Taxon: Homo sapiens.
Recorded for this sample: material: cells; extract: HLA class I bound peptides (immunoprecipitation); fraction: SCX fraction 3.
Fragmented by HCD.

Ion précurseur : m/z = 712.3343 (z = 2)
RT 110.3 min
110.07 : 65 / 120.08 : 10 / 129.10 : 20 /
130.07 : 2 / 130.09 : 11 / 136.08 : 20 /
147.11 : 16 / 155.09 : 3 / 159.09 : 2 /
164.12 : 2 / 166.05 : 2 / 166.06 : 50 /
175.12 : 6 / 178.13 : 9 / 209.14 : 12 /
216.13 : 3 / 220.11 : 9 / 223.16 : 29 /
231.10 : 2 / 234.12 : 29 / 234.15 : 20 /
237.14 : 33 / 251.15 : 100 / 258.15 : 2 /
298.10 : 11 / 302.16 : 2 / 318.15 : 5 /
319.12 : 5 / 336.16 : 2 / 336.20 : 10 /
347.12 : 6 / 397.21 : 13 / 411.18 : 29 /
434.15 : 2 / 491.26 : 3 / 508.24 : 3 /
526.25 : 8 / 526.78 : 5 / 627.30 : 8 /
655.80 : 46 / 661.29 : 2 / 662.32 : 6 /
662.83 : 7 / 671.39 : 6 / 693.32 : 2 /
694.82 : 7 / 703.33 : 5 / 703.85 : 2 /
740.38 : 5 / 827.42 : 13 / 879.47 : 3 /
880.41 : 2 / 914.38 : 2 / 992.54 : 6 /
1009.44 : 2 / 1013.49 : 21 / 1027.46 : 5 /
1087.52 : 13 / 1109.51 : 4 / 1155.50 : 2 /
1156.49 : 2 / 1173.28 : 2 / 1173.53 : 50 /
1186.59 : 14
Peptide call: LHC(+57.02)WSLTQ(+0.98)YSK
Conf.: near certain, 99%
PTMs: carbamidomethylation on C3 and deamidation on Q8
Calculated mass: 1422.6602 Da
Precursor error: -4.3 ppm
Intensity explained: 66%
Source protein: Glycogenin-1 (GYG1, P46976)
Residues: 87-97
Taxon: Homo sapiens
Stretches of unproven order: none
Explained peaks:
110.07 : 65 imm(H) / 120.08 : 10 n/a / 129.10 : 20 y1-H2O /
130.07 : 2 n/a / 130.09 : 11 y1-NH3 / 136.08 : 20 imm(Y) /
147.11 : 16 y1 / 155.09 : 3 n/a / 159.09 : 2 imm(W) /
164.12 : 2 n/a / 166.05 : 2 n/a / 166.06 : 50 n/a /
175.12 : 6 n/a / 178.13 : 9 n/a / 209.14 : 12 n/a /
216.13 : 3 y2-H2O / 220.11 : 9 n/a / 223.16 : 29 a2 /
231.10 : 2 internal TQ(+0.98) / 234.12 : 29 n/a / 234.15 : 20 y2 /
237.14 : 33 n/a / 251.15 : 100 b2 / 258.15 : 2 n/a /
298.10 : 11 internal HC(+57.02) / 302.16 : 2 n/a / 318.15 : 5 n/a /
319.12 : 5 internal C(+57.02)W-CO / 336.16 : 2 n/a / 336.20 : 10 n/a /
347.12 : 6 internal C(+57.02)W / 397.21 : 13 y3 / 411.18 : 29 b3 /
434.15 : 2 internal C(+57.02)WS / 491.26 : 3 n/a / 508.24 : 3 y4-H2O /
526.25 : 8 y4 / 526.78 : 5 n/a / 627.30 : 8 y5 /
655.80 : 46 y10²⁺ / 661.29 : 2 n/a / 662.32 : 6 n/a /
662.83 : 7 n/a / 671.39 : 6 n/a / 693.32 : 2 n/a /
694.82 : 7 n/a / 703.33 : 5 parent-H2O²⁺ / 703.85 : 2 n/a /
740.38 : 5 y6 / 827.42 : 13 y7 / 879.47 : 3 n/a /
880.41 : 2 b7-H2O / 914.38 : 2 n/a / 992.54 : 6 n/a /
1009.44 : 2 n/a / 1013.49 : 21 y8 / 1027.46 : 5 b8 /
1087.52 : 13 n/a / 1109.51 : 4 n/a / 1155.50 : 2 y9-H2O /
1156.49 : 2 y9-NH3 / 1173.28 : 2 n/a / 1173.53 : 50 y9 /
1186.59 : 14 n/a